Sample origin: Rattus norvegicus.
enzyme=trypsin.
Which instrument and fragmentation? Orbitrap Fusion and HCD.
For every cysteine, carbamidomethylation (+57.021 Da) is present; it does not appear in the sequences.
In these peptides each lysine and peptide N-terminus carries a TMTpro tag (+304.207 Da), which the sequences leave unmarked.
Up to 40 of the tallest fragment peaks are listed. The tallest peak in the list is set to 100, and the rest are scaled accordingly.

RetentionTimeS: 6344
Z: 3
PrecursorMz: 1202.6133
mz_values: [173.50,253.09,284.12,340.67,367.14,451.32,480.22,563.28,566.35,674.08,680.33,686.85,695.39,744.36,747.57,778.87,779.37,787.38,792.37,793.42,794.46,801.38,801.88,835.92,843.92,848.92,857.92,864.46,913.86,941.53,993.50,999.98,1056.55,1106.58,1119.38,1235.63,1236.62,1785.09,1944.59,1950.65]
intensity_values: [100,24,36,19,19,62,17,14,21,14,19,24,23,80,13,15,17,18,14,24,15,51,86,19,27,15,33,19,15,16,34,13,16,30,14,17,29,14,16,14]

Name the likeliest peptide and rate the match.
SQCLAEIEHDNIPADLPSIAADFVEDK
Reliability: 99%
Next best: none in contention

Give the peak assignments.
451.32 y1 +K | 566.35 y2 +D | 695.39 y3 +E | 794.46 y4 +V | 941.53 y5 +F | 1056.55 y6 +D | 680.33 b3 +SQC | 793.42 b4 +L | 864.46 b5 +A | 993.50 b6 +E | 1106.58 b7 +I | 1235.63 b8 +E | 686.85 b9²⁺ +H | 744.36 b10²⁺ +D | 801.38 b11²⁺ +N | 857.92 b12²⁺ +I | 792.37 b11-H2O²⁺ | 848.92 b12-H2O²⁺ | 253.09 int HD | 284.12 int PAD | 367.14 int HDN | 480.22 int HDNI | 801.88 b11²⁺ 13C

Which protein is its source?
Albumin (Alb, P02770), residues 311 to 337.

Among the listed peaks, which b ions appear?
b3, b4, b5, b6, b7, b8, b9, b10, b11 and b12.